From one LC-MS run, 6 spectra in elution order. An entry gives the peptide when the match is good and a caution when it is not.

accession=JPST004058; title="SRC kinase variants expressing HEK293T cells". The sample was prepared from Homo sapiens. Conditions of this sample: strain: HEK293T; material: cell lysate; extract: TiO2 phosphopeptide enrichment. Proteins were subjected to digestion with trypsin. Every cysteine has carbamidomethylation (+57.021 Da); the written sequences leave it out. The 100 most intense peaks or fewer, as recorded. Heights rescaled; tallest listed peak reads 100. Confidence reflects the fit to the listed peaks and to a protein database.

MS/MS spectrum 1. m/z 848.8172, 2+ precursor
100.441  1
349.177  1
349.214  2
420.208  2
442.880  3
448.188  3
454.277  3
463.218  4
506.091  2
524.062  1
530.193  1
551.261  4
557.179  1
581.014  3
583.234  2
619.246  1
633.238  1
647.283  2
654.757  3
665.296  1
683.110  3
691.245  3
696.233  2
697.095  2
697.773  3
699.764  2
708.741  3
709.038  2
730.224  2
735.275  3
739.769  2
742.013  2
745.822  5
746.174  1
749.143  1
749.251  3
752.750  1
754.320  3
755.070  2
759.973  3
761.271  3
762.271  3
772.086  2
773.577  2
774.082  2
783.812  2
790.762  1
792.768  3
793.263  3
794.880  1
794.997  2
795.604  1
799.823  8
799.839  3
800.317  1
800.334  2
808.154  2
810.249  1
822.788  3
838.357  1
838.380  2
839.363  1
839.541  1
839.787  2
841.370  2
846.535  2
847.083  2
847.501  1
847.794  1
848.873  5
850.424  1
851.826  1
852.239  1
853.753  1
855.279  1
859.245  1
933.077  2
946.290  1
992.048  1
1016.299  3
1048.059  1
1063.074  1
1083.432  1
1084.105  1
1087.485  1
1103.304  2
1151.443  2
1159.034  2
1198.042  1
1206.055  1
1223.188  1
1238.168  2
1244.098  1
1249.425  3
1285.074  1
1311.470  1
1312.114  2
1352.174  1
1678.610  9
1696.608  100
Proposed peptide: ISSCS[Phospho]DESSNSNSSR, 85%; alternatively other, 15%
Chemical formula: C58H98N21O34PS
Calculated mass: 1695.6043 Da
Protein match: Ankyrin repeat domain-containing protein 17 (ANKRD17, O75179)
Location: 1619-1633
Peak annotations:
1696.608,precursor
799.823,precursor-H3PO4++
463.218,y4
761.271,b7-H3PO4
448.188,b4
1249.425,y11
699.764,y13-H3PO4++
647.283,y6-NH3
730.224,b6
696.233,y12-H2O++
839.787,precursor-H2O++
1151.443,y11-H3PO4
859.245,b7
839.363,y8 iso1
946.290,b8
838.357,y8
1311.470,y12-H3PO4
349.177,y3
800.317,precursor-H3PO4++ iso1

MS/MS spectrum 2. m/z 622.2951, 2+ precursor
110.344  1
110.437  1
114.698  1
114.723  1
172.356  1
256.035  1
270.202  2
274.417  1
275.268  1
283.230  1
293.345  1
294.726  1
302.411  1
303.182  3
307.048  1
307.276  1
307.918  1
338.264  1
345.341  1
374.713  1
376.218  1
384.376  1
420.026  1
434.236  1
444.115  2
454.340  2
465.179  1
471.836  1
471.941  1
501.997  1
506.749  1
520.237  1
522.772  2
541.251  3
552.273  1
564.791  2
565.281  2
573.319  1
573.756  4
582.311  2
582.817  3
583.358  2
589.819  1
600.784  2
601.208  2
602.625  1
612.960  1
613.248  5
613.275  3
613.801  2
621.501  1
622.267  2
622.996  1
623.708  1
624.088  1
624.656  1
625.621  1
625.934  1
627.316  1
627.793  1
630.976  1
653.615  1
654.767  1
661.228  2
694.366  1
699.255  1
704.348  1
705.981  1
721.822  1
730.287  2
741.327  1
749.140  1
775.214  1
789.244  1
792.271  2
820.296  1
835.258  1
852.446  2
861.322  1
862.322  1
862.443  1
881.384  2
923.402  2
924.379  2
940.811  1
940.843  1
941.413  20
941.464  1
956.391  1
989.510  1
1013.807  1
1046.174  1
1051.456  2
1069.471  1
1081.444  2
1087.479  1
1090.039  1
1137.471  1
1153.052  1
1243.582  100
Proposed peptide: RLIAEY[Phospho]DQR, 99%
Chemical formula: C50H83N16O19P
Calculated mass: 1242.5758 Da
Protein match: RNA polymerase II elongation factor ELL (ELL, P55199)
Location: 607-615
Peak annotations:
1243.582,precursor
941.413,b7
303.182,y2
924.379,b7-NH3
661.228,y4
583.358,b5
1051.456,b8-H2O
923.402,b7-H2O
861.322,y6
956.391,y7-H2O
1069.471,b8
1087.479,y8
862.322,y6 iso1

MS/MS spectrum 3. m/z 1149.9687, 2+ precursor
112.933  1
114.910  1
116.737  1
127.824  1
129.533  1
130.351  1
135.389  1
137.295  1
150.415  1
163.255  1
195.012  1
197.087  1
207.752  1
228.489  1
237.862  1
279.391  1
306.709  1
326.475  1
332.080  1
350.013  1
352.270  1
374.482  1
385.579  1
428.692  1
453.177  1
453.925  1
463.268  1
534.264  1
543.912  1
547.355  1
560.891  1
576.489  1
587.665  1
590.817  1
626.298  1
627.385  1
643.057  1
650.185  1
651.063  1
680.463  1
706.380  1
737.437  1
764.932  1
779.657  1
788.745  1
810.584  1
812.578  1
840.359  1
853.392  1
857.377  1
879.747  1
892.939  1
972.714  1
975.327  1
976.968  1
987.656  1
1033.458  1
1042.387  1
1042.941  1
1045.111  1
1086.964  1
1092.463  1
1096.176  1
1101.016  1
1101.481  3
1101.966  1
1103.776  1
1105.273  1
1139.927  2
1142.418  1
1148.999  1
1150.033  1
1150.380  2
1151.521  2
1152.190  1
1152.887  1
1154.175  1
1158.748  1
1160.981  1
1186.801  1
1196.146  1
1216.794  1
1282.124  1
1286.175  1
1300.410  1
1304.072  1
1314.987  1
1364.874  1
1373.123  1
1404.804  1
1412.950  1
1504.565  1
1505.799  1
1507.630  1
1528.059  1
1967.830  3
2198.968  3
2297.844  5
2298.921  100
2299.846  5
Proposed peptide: SEDPPGQEAGSEEEGSSAS[Phospho]GLAK, 20%; alternatively SEDPPGQEAGSEEEGSS[Phospho]ASGLAK, 20%; alternatively SEDPPGQEAGSEEEGS[Phospho]SASGLAK, 20%; alternatively other, 40%
Localization is not certain.
Peak annotations (top candidate):
2298.921,precursor
1967.830,y20
857.377,y9
840.359,y9-NH3
626.298,y6

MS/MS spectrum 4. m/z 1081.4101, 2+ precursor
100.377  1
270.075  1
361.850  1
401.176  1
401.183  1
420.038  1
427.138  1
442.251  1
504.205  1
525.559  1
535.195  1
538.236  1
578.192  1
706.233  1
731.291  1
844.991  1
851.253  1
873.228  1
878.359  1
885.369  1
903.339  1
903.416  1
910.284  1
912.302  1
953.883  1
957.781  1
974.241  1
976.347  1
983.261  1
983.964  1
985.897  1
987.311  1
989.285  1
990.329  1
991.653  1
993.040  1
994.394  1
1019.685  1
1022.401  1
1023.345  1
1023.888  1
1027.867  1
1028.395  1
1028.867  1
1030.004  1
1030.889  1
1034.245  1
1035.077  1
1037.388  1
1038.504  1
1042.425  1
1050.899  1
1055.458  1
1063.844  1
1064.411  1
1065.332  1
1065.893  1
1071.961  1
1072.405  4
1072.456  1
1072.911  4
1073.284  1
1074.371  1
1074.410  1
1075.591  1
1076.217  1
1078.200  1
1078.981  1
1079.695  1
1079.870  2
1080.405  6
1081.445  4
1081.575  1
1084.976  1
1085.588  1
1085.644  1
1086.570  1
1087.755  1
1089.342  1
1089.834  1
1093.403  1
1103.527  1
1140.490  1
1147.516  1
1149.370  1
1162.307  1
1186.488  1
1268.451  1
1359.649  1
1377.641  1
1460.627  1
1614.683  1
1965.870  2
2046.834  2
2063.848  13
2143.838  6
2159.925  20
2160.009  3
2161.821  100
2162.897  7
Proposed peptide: ERDHS[Phospho]PT[Phospho]PSVFNSDEER, 15%; alternatively ERDHS[Phospho]PTPSVFNS[Phospho]DEER, 15%; alternatively ERDHS[Phospho]PTPS[Phospho]VFNSDEER, 10%; alternatively ERDHSPT[Phospho]PSVFNS[Phospho]DEER, 5%; alternatively other, 55%
Localization is not certain.
Peak annotations (top candidate):
2161.821,precursor
1072.911,precursor-H2O++ iso1
1072.405,precursor-H2O++
731.291,y6-H2O
878.359,y7-H2O
401.176,b3
1149.370,b9-H2O
538.236,b4

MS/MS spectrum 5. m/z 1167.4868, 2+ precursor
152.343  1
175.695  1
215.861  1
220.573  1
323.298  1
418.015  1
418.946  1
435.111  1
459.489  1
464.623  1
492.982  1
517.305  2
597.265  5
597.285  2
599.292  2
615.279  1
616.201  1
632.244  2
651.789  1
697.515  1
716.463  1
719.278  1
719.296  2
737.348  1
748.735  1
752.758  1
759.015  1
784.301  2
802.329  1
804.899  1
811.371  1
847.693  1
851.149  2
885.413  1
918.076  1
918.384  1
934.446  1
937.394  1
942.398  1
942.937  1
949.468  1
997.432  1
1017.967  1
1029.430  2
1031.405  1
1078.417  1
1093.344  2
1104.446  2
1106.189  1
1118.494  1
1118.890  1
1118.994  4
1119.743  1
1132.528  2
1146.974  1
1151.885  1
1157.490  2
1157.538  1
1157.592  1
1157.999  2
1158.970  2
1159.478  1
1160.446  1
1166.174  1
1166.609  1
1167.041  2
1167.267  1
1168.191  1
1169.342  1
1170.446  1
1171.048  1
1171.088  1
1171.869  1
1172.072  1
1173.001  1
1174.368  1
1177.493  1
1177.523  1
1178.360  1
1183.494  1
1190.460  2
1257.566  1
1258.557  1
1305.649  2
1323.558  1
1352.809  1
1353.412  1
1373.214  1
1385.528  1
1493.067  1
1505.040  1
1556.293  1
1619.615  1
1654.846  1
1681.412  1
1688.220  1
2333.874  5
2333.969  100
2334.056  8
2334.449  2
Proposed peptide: SNSLDDSTEEVQSMDVS[Phospho]PVSK, 70%; alternatively SNSLDDSTEEVQSMDVSPVS[Phospho]K, 20%
Localization is not certain.
Protein match: MAP7 domain-containing protein 2 (MAP7D2, Q96T17)
Location: 634-654
Peak annotations (top candidate):
2333.969,precursor
597.265,y5
1029.430,y9
632.244,b6
1157.490,y10
1158.970,precursor-NH3++
719.278,b7
811.371,y7
1118.494,precursor-H3PO4++
1177.493,b11
1017.967,y19-H3PO4++
802.329,b8-H2O
1159.478,precursor-NH3++ iso1
1078.417,b10
1160.446,b11-NH3
942.398,y8

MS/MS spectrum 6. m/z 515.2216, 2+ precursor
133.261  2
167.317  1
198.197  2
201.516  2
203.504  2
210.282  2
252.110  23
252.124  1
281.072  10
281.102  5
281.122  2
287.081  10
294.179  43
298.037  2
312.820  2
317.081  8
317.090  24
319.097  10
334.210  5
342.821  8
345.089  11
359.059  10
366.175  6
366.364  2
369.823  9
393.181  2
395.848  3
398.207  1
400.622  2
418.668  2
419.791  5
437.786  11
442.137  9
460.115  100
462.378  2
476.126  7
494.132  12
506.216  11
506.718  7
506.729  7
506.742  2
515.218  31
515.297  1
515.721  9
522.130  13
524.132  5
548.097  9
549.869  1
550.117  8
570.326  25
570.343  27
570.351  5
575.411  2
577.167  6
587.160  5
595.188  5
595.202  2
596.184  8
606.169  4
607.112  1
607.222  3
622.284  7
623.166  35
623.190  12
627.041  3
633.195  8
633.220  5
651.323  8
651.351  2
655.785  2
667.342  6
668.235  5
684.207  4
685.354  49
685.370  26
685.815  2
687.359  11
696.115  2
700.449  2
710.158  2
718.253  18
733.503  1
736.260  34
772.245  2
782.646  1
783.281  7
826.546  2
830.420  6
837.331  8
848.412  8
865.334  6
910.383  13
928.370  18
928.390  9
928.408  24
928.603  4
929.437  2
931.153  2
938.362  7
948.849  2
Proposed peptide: TY[Phospho]DYLFK, 95%
Chemical formula: C47H65N8O16P
Calculated mass: 1028.4256 Da
Peak annotations:
460.115,b3
685.354,y5
294.179,y2
623.166,b4
736.260,b5
515.218,precursor++
570.326,y4
317.090,a2
718.253,b5-H2O
910.383,y6-H2O
522.130,int(Y[Phospho]DY)
345.089,b2
506.216,precursor-H2O++
928.390,y6
515.721,precursor++ iso1
506.718,precursor-H2O++ iso1
667.342,y5-H2O
865.334,b6-H2O